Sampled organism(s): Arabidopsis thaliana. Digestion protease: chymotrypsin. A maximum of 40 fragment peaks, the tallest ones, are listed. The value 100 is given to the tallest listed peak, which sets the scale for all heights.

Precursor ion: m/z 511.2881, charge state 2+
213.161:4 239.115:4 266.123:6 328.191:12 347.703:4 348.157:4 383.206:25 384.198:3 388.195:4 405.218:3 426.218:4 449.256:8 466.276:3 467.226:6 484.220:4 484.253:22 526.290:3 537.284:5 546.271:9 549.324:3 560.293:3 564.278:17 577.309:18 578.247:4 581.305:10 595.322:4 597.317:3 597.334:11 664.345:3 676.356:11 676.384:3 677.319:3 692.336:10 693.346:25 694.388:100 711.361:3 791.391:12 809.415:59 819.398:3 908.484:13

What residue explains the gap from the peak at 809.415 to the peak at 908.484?
Difference 99.069, in line with valine (V) (residue mass 99.068).

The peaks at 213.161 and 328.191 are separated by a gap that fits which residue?
The separation is 115.030, consistent with aspartate (D) at residue mass 115.027.

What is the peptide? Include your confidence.
LVDPLTHQV (confidence 99%)

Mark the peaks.
694.388	y6+
809.415	y7+
383.206	y3+
484.253	y4+
577.309	internal-PLTHQ
908.484	y8+
328.191	b3+
791.391	y7-H2O+
597.334	y5+
449.256	internal-PLTH
467.226	y4-NH3+
347.703	y6++
239.115	internal-TH
213.161	b2+
676.384	y6-H2O+
405.218	y7++

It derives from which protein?
Shaggy-related protein kinase eta (ASK7, Q39011), residues 172 to 180; the same sequence is also encoded elsewhere (other genes: 6).

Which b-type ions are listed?
b2 and b3.

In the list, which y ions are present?
y3, y4, y5, y6, y7 and y8.

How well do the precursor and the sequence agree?
Compared with the calculated m/z (511.2875), the error amounts to +1.2 ppm.